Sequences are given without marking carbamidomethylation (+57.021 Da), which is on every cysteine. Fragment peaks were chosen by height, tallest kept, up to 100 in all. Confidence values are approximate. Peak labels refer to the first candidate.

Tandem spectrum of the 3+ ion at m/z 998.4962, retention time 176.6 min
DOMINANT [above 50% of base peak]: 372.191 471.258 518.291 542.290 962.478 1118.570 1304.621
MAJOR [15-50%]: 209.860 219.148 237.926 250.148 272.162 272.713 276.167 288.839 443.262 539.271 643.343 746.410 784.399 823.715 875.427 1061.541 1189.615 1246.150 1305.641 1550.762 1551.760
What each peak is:
- y2, 276.167
- y4, 518.291
- y6, 746.410
- y8, 962.478
- y9, 1061.541
- y10, 1118.570
- y11, 1189.615
- y12, 1304.621
- y14, 1550.762
- b3, 372.191
- b4, 471.258
- b5, 542.290
- b6, 643.343
- a4, 443.262
- int(VAT), 272.162
- y14 iso1, 1551.760
Putative peptide: (-17.03)-QLFVATPTTIECVFVDAGVSEIDIETR, probability 99%
PTMs: cyclisation to pyroglutamate on the N-terminus
Molecular formula: C133H209N31O45S
Matched intensity: 76%
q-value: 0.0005
Order not fixed by the main ion series: Q1-F3, P7-V13, F14-V15, S20-E21, I22-D23, I24-E25, T26-R27

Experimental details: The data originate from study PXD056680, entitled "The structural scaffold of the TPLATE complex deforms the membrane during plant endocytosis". The sample was taken from Arabidopsis thaliana. Digest: trypsin.